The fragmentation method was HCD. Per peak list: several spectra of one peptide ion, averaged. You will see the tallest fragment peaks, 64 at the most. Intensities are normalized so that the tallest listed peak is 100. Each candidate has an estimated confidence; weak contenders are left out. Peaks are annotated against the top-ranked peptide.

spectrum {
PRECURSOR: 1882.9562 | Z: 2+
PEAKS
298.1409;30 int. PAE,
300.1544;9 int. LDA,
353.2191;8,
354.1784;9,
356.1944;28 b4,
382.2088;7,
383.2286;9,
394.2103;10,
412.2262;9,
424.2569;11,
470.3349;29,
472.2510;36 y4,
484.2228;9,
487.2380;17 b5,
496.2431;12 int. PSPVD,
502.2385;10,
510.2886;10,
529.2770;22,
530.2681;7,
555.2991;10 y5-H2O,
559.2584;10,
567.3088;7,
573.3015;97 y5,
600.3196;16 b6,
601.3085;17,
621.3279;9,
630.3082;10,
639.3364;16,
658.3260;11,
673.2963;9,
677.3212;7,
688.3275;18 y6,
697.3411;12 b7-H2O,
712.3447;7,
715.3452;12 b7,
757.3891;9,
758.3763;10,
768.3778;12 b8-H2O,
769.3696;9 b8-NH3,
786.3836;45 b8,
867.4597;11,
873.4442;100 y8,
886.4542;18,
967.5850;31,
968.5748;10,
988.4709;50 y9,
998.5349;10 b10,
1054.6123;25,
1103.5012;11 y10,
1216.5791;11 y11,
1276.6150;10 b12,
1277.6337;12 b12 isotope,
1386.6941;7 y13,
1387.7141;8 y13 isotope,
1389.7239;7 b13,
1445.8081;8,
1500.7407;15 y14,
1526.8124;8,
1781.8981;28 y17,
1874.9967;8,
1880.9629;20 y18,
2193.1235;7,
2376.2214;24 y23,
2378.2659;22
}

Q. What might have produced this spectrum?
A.
1. GVQAMLDAVIDYLPSPVDVPAINGILDDGKDTPAER (99%)

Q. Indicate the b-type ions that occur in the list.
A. b4, b5, b6, b7, b8, b10, b12 and b13.

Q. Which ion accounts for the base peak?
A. m/z 873.4442 is y8: the last 8 residues (GKDTPAER), charge 1+.